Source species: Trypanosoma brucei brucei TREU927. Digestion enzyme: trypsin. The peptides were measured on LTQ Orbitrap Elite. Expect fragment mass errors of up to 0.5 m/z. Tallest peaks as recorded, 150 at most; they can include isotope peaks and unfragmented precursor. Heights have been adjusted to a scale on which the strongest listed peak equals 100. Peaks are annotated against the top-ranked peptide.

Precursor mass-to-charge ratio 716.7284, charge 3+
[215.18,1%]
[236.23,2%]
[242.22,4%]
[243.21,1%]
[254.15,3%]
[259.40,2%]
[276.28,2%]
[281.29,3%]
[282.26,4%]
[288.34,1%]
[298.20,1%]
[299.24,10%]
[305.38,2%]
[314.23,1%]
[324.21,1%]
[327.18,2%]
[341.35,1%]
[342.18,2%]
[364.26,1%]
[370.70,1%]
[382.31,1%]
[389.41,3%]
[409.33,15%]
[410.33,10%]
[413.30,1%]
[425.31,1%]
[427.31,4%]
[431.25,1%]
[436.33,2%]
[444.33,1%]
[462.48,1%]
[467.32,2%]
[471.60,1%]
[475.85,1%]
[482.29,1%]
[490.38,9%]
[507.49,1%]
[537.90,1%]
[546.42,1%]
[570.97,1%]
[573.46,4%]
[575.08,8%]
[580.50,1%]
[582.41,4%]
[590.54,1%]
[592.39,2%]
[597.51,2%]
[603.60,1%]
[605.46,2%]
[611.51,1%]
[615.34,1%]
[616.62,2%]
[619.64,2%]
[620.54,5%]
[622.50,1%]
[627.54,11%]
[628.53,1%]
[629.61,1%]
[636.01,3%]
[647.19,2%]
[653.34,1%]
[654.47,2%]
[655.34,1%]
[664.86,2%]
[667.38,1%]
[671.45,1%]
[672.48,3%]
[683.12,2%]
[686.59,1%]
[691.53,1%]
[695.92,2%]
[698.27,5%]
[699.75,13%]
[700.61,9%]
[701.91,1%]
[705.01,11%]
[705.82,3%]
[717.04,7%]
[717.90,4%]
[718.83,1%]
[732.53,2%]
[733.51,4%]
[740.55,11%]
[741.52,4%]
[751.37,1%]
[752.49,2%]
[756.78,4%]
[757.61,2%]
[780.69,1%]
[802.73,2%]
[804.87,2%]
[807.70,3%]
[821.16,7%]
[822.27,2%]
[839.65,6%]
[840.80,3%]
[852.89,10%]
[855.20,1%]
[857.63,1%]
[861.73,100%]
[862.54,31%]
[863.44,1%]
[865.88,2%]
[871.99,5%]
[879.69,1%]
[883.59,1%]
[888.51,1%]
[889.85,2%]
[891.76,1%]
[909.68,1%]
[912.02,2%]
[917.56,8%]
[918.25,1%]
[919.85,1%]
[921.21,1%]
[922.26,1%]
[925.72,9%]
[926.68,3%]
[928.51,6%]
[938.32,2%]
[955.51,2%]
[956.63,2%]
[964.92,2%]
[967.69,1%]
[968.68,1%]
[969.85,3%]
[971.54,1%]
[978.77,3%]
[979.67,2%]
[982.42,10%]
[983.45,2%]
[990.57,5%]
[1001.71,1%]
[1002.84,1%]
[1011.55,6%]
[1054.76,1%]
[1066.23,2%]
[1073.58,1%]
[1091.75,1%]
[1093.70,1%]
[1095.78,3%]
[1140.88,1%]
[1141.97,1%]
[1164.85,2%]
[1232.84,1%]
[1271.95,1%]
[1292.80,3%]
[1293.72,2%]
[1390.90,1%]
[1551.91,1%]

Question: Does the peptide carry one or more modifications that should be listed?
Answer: No modifications to list.

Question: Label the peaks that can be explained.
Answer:
389.41	y3 +LTR
490.38	y4 +T
627.54	y5 +H
740.55	y6 +L
839.65	y7 +V
699.75	y12(2+)
756.78	y13(2+) +L
861.73	y15(2+) +PL
575.08	y15(3+)
925.72	y16(2+) +Q
982.42	y17(2+) +L
299.24	b3 +QGL
427.31	b4 +Q
705.01	b13(2+)
281.29	b3-18
282.26	b3-17
409.33	b4-18
732.53	b7-18
733.51	b7-17
990.57	b9-18
695.92	b13-18(2+)
752.49	b14-18(2+)
821.16	b15-18(2+)
978.77	b18-18(2+)
852.89	y15-18(2+) or y15-17(2+)
628.53	y5 M+1
741.52	y6 M+1
840.80	y7 M+1

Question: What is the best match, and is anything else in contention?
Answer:
- QGLQPLLEETAEVLHTLTR, 99%

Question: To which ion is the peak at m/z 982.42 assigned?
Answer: m/z 982.42 = y17(2+); the last 17 residues (LQPLLEETAEVLHTLTR), charge 2+.

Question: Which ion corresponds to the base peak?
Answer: m/z 861.73 is identified as y15(2+), representing the last 15 residues (PLLEETAEVLHTLTR), charge 2+.

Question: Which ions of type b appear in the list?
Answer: b3, b4 and b13.